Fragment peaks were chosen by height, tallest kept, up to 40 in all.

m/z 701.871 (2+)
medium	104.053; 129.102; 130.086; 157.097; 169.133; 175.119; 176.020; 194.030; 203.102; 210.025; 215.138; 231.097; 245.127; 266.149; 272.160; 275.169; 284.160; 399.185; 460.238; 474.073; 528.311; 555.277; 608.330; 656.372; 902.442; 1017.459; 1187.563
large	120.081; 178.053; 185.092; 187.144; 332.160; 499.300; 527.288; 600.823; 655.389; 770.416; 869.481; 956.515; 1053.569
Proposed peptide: TTFPSVDGVPVQR (confident, 99%)
Modified residues: none | Molecular formula: C62H99N17O20 | Explained intensity: 74% | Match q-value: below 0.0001 | Taxon: Pseudomonas aeruginosa | Neutral mass: 1401.727 Da
Fragment matches:
175.119 y1 +R
499.300 y4 +PVQ
655.389 y6 +GV
770.416 y7 +D
869.481 y8 +V
956.515 y9 +S
1053.569 y10 +P
527.288 y10^2
600.823 y11^2 +F
203.102 b2 +TT
185.092 b2-H2O
332.160 b3-H2O
129.102 int(GV-CO)
157.097 int(GV)
245.127 int(FP)
266.149 int(PSV-H2O)
284.160 int(PSV)
399.185 int(PSVD)
555.277 int(PSVDGV)
120.081 immonium F

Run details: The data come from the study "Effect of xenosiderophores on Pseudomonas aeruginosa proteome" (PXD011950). This one is from Pseudomonas aeruginosa PAO1. Sample conditions: strain: PAO1; material: cell lysate; medium: iron-starvation medium. Protease: trypsin. Note that the instrument was Q Exactive.